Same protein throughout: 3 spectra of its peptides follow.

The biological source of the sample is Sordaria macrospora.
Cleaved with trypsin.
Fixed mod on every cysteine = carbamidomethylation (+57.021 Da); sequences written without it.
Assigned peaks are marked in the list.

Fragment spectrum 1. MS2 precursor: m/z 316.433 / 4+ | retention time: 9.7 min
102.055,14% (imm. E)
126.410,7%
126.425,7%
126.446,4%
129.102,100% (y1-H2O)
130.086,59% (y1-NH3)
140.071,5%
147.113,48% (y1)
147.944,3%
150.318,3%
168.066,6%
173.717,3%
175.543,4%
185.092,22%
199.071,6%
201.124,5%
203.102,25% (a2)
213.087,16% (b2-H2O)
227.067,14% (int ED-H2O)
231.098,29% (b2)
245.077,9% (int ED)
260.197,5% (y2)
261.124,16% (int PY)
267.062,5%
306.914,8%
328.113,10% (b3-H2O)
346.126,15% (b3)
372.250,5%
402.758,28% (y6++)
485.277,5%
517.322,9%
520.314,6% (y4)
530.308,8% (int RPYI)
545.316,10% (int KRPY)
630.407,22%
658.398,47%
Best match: TEDIKRPYIK - 99%

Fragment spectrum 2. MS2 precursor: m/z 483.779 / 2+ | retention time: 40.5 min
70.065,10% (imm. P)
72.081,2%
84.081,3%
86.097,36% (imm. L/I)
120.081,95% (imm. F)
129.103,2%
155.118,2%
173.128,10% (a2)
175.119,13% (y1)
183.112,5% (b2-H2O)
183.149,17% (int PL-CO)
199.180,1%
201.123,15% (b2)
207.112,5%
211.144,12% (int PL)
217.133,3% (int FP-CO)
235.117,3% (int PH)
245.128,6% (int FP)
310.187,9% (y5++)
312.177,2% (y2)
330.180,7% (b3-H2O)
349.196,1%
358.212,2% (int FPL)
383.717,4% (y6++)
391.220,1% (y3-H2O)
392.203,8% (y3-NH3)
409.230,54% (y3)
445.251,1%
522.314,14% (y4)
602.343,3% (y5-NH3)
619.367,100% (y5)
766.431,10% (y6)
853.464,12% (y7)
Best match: LSFPLPHR - 99%

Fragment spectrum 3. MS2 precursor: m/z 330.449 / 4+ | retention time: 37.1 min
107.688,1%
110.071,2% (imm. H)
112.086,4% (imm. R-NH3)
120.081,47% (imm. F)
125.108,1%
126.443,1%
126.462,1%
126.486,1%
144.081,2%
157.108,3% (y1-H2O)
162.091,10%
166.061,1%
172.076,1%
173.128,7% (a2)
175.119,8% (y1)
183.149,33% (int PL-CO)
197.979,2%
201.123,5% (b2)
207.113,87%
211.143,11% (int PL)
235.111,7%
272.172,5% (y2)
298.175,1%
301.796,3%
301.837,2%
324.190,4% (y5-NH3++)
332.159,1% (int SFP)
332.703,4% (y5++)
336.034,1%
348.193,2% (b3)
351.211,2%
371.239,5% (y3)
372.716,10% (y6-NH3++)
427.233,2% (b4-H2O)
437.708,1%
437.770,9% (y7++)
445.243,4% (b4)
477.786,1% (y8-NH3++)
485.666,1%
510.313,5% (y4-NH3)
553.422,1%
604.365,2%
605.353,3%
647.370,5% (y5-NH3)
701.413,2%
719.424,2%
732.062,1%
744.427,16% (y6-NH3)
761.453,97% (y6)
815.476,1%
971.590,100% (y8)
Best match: LSFPLPHRVPR - 99%

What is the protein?
60S ribosomal protein L20 (SMACR_04642, A0A8S8ZD50).

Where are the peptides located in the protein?
TEDIKRPYIK (106-115), LSFPLPHR (122-129), LSFPLPHRVPR (122-132).

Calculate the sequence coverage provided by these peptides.
21/148 residues (14%).